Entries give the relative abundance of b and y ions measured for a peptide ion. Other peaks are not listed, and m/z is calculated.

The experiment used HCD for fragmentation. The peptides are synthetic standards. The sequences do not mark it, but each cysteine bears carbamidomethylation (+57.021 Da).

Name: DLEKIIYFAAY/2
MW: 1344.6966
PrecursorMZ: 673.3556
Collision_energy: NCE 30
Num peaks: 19
182.0812 999 y1
229.1183 110 b2
253.1183 619 y2
324.1554 60 y3
358.1609 70 b3
438.2473 90 b7^2
471.2238 30 y4
486.2558 80 b4
511.7815 80 b8^2
547.3000 30 b9^2
599.3399 190 b5
634.2871 10 y5
712.4240 250 b6
875.4873 490 b7
988.5502 20 y8
1022.5557 310 b8
1093.5928 210 b9
1117.5928 20 y9
1164.6299 70 b10

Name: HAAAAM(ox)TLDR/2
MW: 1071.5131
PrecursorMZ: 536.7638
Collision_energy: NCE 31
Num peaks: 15
175.1190 130 y1
209.1033 999 b2
280.1404 160 b3
290.1459 20 y2
351.1775 100 b4
403.2299 20 y3
422.2146 30 b5
504.2776 50 y4
651.3130 40 y5
670.2977 30 b7
722.3502 110 y6
793.3873 160 y7
864.4244 679 y8
898.4088 50 b9
935.4615 400 y9

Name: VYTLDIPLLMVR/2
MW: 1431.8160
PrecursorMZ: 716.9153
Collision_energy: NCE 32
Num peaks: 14
175.1190 210 y1
263.1390 200 b2
274.1874 20 y2
364.1867 140 b3
364.7280 20 y6^2
405.2278 20 y3
518.3119 20 y4
592.2977 50 b5
631.3960 20 y5
728.4487 999 y6
841.5328 380 y7
956.5598 310 y8
1069.6438 110 y9
1170.6915 240 y10

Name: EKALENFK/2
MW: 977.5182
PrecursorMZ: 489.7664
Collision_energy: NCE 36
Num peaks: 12
147.1128 300 y1
258.1448 80 b2
294.1812 350 y2
329.1819 120 b3
408.2242 410 y3
425.2451 80 y7^2
537.2667 370 y4
571.3086 20 b5
650.3508 460 y5
721.3879 999 y6
832.4199 10 b7
849.4828 20 y7

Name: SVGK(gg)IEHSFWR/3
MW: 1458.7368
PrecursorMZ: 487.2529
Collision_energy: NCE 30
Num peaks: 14
175.1190 60 y1
187.1077 130 b2
361.1983 40 y2
366.6824 40 y5^2
431.2037 20 y6^2
487.7458 50 y7^2
508.2667 50 y3
595.2987 140 y4
608.8147 270 y8^2
637.3254 999 y9^2
686.8597 40 y10^2
732.3576 160 y5
861.4002 180 y6
974.4843 170 y7

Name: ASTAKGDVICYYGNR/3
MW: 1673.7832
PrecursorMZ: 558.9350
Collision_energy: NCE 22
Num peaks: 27
159.0764 50 b2
175.1190 20 y1
255.1270 60 y4^2
289.1619 20 y2
336.6586 150 y5^2
346.1833 410 y3
365.6901 30 b8^2
416.6740 639 y6^2
422.2322 100 b9^2
459.2562 20 b5
473.2160 140 y7^2
502.2475 190 b10^2
509.2467 729 y4
583.7792 70 b11^2
631.3046 70 b7
665.3108 20 b12^2
672.3100 899 y5
672.8219 20 y11^2
708.3405 60 y12^2
730.3730 999 b8
758.8643 240 y13^2
802.3803 60 y14^2
832.3406 969 y6
843.4570 639 b9
945.4247 30 y7
1003.4877 180 b10
1166.5510 70 b11

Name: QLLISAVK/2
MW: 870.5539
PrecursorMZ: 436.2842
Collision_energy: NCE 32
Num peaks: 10
147.1128 470 y1
242.1499 80 b2
246.1812 260 y2
315.7129 20 y6^2
317.2183 130 y3
355.2340 50 b3
404.2504 999 y4
517.3344 649 y5
630.4185 679 y6
743.5026 80 y7

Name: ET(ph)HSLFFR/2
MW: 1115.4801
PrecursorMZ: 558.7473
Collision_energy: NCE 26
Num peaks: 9
175.1190 200 y1
311.0639 20 b2
322.1874 160 y2
403.7190 689 y6^2
469.2558 380 y3
494.2260 60 y7^2
582.3398 320 y4
669.3719 999 y5
806.4308 180 y6

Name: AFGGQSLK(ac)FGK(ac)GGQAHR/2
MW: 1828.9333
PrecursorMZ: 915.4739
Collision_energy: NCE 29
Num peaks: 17
175.1190 250 y1
219.1128 60 b2
312.1779 160 y2
383.2150 90 y3
461.2143 60 b5
585.3123 80 y10^2
625.3165 420 y6
685.3704 80 y12^2
777.9104 80 y14^2
795.4220 90 y7
806.4211 360 y15^2
831.4359 50 b8
852.4435 799 y8
999.5119 999 y9
1169.6174 679 y10
1282.7015 240 y11
1369.7335 430 y12

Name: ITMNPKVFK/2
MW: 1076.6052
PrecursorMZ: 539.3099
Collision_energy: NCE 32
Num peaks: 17
147.1128 260 y1
215.1390 639 b2
294.1812 240 y2
309.7023 20 y5^2
366.7238 110 y6^2
393.2496 140 y3
432.2440 250 y7^2
460.2224 50 b4
482.7679 649 y8^2
521.3446 70 y4
618.3973 999 y5
685.3702 30 b6
732.4403 539 y6
784.4386 100 b7
863.4808 859 y7
931.5070 60 b8
964.5284 659 y8